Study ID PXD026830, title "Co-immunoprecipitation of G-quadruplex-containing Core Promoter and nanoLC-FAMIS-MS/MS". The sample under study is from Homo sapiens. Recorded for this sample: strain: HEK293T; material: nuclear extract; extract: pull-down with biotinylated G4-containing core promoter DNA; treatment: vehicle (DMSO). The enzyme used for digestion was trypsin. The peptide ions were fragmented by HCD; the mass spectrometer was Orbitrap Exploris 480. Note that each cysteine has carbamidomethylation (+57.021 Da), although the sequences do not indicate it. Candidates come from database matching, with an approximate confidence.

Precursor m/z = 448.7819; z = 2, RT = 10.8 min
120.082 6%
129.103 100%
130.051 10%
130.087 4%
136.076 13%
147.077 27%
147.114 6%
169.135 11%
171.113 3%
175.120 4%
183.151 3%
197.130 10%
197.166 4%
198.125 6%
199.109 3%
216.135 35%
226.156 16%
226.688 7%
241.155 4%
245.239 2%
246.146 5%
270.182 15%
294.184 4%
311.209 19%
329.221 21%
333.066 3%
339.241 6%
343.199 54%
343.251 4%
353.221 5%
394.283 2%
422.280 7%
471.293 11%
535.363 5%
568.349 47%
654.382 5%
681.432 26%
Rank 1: SKLPKPVQ [0.99]
PTMs: none; Error: +0.2 ppm; Matched intensity: 61%; Backbone bonds with an ion: 6 of 7; Source protein: Poly [ADP-ribose] polymerase 1 (PARP1, P09874); Specificity: one end was not made by the enzyme
Assigned peaks: 130.051 [y1-NH3], 147.077 [y1], 169.135 [int. PV-CO], 197.130 [int. PV], 198.125 [b2-H2O], 199.109 [b2-NH3], 216.135 [b2], 226.156 [int. PK], 246.146 [y2], 311.209 [b3-H2O], 329.221 [b3], 339.241 [int. KLP], 343.199 [y3], 422.280 [int. PKPV], 471.293 [y4], 568.349 [y5], 681.432 [y6]